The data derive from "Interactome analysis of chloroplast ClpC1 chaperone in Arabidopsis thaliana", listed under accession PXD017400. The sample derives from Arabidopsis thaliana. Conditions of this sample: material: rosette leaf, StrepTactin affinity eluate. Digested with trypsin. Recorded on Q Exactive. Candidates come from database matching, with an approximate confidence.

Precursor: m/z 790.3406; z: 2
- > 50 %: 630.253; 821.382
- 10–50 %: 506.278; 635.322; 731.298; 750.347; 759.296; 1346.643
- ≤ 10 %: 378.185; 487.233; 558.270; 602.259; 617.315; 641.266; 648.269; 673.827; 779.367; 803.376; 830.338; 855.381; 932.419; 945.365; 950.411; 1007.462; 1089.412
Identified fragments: 378.185 is b3, 506.278 is y4, 602.259 is a5, 617.315 is y5-18, 630.253 is b5, 635.322 is y5, 731.298 is a6, 750.347 is y6, 759.296 is b6, 803.376 is y7-18, 821.382 is y7, 830.338 is b7, 932.419 is y8-18, 945.365 is b8, 1089.412 is y9
Call: MFVLDEADEMLSR plus an aluminium ion in place of three protons (+23.958 Da), site not determined (strong)
Observed mass: 1578.667 Da